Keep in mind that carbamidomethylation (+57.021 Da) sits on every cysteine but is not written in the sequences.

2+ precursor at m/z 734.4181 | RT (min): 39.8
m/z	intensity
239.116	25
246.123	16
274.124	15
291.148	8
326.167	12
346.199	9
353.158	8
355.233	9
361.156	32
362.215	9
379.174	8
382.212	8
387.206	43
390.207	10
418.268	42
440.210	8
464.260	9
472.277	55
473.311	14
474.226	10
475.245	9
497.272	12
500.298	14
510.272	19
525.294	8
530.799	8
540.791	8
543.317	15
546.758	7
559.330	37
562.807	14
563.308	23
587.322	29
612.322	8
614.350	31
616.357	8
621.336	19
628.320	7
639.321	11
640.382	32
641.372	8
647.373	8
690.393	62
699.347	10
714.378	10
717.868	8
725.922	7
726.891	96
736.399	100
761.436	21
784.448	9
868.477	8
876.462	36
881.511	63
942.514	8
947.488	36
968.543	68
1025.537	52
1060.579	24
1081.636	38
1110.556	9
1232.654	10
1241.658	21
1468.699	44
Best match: LLCLSPAVAAPLDK (99%)
Modifications: only the fixed ones
Molecular formula: C66H114N16O19S
Monoisotopic mass: 1466.8167 Da
Matched intensity: 34%
Bonds covered: 8 of 13
Protein match: Uroporphyrinogen-III synthase (CCNA_00071, A0A0H3C5V8)
Taxon: Caulobacter vibrioides
Neutral mass: 1466.822 Da
Peak labels:
y10: 968.54
y9: 881.51
y4: 472.28
b3: 387.21
y11: 1081.64
a5: 559.33
internal CLS: 361.16
y6: 614.35
b5: 587.32
y12: 1241.66
y12²⁺: 621.34
y5: 543.32
b4: 500.30
y8: 784.45
y12-H2O²⁺: 612.32

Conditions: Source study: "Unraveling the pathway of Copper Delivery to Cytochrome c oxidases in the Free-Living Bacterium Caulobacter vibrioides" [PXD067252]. Taxon: Caulobacter vibrioides NA1000. Sample details: strain: NA1000; material: whole cells. Proteins were digested with trypsin. Source instrument: timsTOF Pro.